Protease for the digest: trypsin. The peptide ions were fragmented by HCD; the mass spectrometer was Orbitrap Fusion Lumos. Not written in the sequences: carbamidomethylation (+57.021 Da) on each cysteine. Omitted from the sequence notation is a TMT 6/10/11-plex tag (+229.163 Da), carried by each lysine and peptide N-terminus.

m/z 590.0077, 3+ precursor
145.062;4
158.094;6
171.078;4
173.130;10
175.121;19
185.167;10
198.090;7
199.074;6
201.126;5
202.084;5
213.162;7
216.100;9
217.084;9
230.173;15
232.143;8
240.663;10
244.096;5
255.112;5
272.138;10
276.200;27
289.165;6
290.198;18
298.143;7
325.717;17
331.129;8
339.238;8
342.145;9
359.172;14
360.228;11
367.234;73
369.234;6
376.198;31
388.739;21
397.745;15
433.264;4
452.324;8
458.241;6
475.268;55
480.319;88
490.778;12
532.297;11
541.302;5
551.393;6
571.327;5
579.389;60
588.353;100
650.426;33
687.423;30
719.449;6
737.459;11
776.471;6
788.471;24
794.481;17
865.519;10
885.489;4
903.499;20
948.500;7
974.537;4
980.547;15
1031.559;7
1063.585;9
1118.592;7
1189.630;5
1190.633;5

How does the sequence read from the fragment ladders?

A neutral mass of 1767.001 Da follows from the precursor at m/z 590.0077 with charge 3+.

y ladder, starting at 19.018 for water plus a proton, read from the C-terminus:
y1 175.121: +156.103 = R
y2 289.165: +114.044 = N
y3 376.198: +87.033 = S
y4 475.268: +99.070 = V
y5 588.353: +113.085 = L/I
y6 687.423: +99.070 = V
y7 788.471: +101.048 = T
y8 903.499: +115.028 = D
y9 974.537: +71.038 = A
y10 1031.559: +57.022 = G
y11 1118.592: +87.033 = S
y12 1189.630: +71.038 = A
From the last y ion to the intact peptide (MH+): 578.38 = an open gap

b series, read from the N-terminus, beginning at a proton (1.007):
b1 367.234: +366.227 = H with the terminal +229.16
b2 480.319: +113.085 = L/I
b3 579.389: +99.070 = V
b4 650.426: +71.037 = A
b5 737.459: +87.033 = S
b6 794.481: +57.022 = G
b7 865.519: +71.038 = A
b8 980.547: +115.028 = D

Peptide match HLVASGADTVLVSNR; calc. mass 1766.984 Da. The mass differences alone cannot distinguish L from I.

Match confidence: 0.99
Fragment ions: 175.121 [y1] | 289.165 [y2] | 376.198 [y3] | 475.268 [y4] | 588.353 [y5] | 687.423 [y6] | 788.471 [y7] | 903.499 [y8] | 974.537 [y9] | 1031.559 [y10] | 1118.592 [y11] | 1189.630 [y12] | 367.234 [b1] | 480.319 [b2] | 240.663 [b2^2] | 579.389 [b3] | 290.198 [b3^2] | 650.426 [b4] | 325.717 [b4^2] | 737.459 [b5] | 369.234 [b5^2] | 794.481 [b6] | 397.745 [b6^2] | 865.519 [b7] | 433.264 [b7^2] | 980.547 [b8] | 490.778 [b8^2] | 541.302 [b9^2] | 158.094 [y1-NH3] | 272.138 [y2-NH3] | 359.172 [y3-NH3] | 458.241 [y4-NH3] | 571.327 [y5-NH3] | 885.489 [y8-H2O] | 719.449 [b5-H2O] | 360.228 [b5-H2O^2] | 776.471 [b6-H2O] | 388.739 [b6-H2O^2] | 1063.585 [b9-H2O] | 532.297 [b9-H2O^2] | 339.238 [a1] | 452.324 [a2] | 551.393 [a3] | 145.062 [internal SG] | 173.130 [internal TV-CO] | 185.167 [internal LV-CO] | 198.090 [internal ASG-H2O] | 199.074 [internal DT-H2O] | 201.126 [internal TV] | 202.084 [internal SN] | 213.162 [internal LV] | 216.100 [internal ASG] | 217.084 [internal DT] | 244.096 [internal GAD] | 331.129 [internal SGAD] | 230.173 [cleaved tag] | 1190.633 [y12 13C]